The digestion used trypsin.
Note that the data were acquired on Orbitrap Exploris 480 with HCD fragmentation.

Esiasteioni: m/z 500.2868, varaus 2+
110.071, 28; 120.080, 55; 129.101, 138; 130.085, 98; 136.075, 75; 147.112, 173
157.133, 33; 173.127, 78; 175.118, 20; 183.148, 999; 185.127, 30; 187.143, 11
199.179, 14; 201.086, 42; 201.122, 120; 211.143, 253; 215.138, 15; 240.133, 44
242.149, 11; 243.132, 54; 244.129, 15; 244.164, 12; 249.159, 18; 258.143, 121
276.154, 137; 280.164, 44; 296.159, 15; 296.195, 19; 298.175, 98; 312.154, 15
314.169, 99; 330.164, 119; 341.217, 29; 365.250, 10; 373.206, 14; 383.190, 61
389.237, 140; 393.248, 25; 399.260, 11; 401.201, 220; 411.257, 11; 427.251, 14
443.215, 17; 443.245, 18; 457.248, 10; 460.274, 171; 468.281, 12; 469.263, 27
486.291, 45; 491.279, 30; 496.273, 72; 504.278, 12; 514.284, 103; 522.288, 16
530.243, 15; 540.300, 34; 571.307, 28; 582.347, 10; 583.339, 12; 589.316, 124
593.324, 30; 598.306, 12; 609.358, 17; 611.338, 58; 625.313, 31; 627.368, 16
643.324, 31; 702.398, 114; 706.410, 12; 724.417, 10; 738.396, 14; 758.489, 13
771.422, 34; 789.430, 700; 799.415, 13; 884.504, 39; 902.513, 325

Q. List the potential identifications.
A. PLSLEALEK (prob. 0.99)

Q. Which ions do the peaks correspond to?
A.
| m/z | ion |
|---|---|
| 129.101 | y1-H2O |
| 130.085 | y1-NH3 |
| 147.112 | y1 |
| 157.133 | internal AL-CO |
| 173.127 | internal LS-CO |
| 183.148 | a2 |
| 185.127 | internal AL |
| 201.086 | internal EA |
| 201.122 | internal LS |
| 211.143 | b2 |
| 215.138 | internal LE-CO |
| 243.132 | internal LE |
| 258.143 | y2-H2O |
| 276.154 | y2 |
| 280.164 | b3-H2O |
| 296.159 | internal LEA-H2O |
| 298.175 | b3 |
| 312.154 | internal SLE-H2O |
| 314.169 | internal LEA |
| 330.164 | internal SLE |
| 389.237 | y3 |
| 393.248 | b4-H2O |
| 401.201 | internal SLEA |
| 411.257 | b4 |
| 427.251 | internal LEAL |
| 443.245 | y4-NH3 |
| 460.274 | y4 |
| 491.279 | precursor-H2O²⁺ |
| 522.288 | b5-H2O |
| 540.300 | b5 |
| 571.307 | y5-H2O |
| 583.339 | a6 |
| 589.316 | y5 |
| 593.324 | b6-H2O |
| 611.338 | b6 |
| 702.398 | y6 |
| 706.410 | b7-H2O |
| 724.417 | b7 |
| 771.422 | y7-H2O |
| 789.430 | y7 |
| 884.504 | y8-H2O |
| 902.513 | y8 |

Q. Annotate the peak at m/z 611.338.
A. It is b6 at m/z 611.338: the first 6 residues (PLSLEA), charge 1+.

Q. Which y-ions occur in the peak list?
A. y1, y2, y3, y4, y5, y6, y7 and y8.

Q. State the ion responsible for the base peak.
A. Ion a2 is the peak at m/z 183.148: the first 2 residues (PL), charge 1+, minus CO.